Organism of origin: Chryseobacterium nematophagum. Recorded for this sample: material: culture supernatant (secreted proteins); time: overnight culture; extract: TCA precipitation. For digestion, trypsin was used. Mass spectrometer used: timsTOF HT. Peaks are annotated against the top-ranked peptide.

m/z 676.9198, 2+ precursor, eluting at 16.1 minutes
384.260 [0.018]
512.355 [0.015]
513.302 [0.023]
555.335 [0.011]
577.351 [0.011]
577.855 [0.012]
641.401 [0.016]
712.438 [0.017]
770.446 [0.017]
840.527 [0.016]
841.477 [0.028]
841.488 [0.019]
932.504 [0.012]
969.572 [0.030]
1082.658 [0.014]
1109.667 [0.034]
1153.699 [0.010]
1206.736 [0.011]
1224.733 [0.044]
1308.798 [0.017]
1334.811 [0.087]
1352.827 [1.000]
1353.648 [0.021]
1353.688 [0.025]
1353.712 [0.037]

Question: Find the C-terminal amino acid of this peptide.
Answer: Lysine, K.

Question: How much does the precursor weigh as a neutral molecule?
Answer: M = (m/z − 1.00728) × 2 = 1351.825 Da.

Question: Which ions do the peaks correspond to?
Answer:
  1352.827 prec
  1224.733 y12
  1109.667 b11
  969.572 y9
  841.477 y8
  513.302 y5
  384.260 b4
  712.438 b7
  770.446 y7
  840.527 b8
  641.401 y6
  512.355 b5
  1082.658 y10
  577.855 y11++ iso1
  577.351 y11++
  555.335 b11++
  1206.736 b12
  1153.699 y11

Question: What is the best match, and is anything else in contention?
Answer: {"KAALKAEKPATPK": 0.99}

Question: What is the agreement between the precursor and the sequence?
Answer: The mass error is +4.7 ppm, as the calculated m/z is 676.9166.

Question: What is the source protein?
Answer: Uncharacterized protein (D1632_05180, A0A3M7LE49), residues 154 to 166; the same sequence is also encoded elsewhere (other genes: 1).

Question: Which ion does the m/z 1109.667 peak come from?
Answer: Ion: b11. m/z: 1109.667. Corresponds to the first 11 residues (KAALKAEKPAT), charge 1+.

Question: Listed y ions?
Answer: y5, y6, y7, y8, y9, y10, y11 and y12.